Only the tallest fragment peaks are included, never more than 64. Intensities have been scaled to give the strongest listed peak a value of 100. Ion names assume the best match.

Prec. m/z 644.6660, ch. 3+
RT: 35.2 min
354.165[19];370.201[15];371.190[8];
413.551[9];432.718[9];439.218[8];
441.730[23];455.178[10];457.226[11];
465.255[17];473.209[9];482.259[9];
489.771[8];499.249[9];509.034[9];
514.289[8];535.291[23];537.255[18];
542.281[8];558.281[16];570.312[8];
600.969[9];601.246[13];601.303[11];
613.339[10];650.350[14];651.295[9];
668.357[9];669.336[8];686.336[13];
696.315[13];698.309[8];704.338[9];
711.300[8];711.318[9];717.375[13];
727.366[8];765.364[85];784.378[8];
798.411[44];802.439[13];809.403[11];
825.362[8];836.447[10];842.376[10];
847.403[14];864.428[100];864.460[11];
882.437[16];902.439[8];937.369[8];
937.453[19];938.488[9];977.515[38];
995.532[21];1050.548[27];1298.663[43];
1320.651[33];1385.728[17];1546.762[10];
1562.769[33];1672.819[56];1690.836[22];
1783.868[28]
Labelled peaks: none
Sequence: none found

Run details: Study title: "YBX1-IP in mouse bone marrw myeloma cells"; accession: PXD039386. The sample was taken from Mus musculus. Conditions of this sample: material: bone marrow myeloma cells; treatment: immunoprecipitation with anti-YBX1 antibody; extract: YBX1 immunoprecipitate, in-gel trypsin digest. Enzyme: trypsin. The fragmentation method was CID, and the measurements were made on Q Exactive HF.